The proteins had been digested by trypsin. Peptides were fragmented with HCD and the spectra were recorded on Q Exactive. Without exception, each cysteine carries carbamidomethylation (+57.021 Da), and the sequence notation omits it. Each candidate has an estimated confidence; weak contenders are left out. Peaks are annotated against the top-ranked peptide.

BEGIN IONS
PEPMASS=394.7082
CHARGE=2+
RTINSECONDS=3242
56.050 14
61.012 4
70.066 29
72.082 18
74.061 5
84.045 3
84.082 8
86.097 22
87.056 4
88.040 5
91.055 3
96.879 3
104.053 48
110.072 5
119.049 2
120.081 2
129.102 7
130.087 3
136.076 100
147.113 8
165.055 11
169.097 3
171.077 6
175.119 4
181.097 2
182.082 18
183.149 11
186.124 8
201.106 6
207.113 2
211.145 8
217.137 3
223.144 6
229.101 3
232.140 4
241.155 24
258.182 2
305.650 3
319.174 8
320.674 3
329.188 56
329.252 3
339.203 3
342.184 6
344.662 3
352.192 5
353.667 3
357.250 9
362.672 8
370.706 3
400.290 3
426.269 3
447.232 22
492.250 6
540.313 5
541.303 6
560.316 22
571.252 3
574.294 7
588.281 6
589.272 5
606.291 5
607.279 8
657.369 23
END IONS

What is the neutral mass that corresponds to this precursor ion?
Multiplying (m/z − 1.00728) by 2 gives a neutral mass of 787.402 Da.

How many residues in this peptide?
It contains 7 residues.

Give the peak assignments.
175.119 y1 +R, 232.140 y2 +G, 319.174 y3 +S, 447.232 y4 +Q, 560.316 y5 +L, 657.369 y6 +P, 329.188 y6^2, 229.101 b2 +MP, 342.184 b3 +L, 320.674 y6-17^2, 201.106 a2, 339.203 int PLQ, 70.066 immonium P, 84.045 immonium Q-17, 86.097 immonium L/I, 104.053 immonium M

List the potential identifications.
{"MPLQSGR": "99%"}

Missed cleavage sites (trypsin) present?
It has none.

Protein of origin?
Deadenylation-dependent mRNA-decapping factor PAT1 (PAT1, P25644), residues 242 to 248.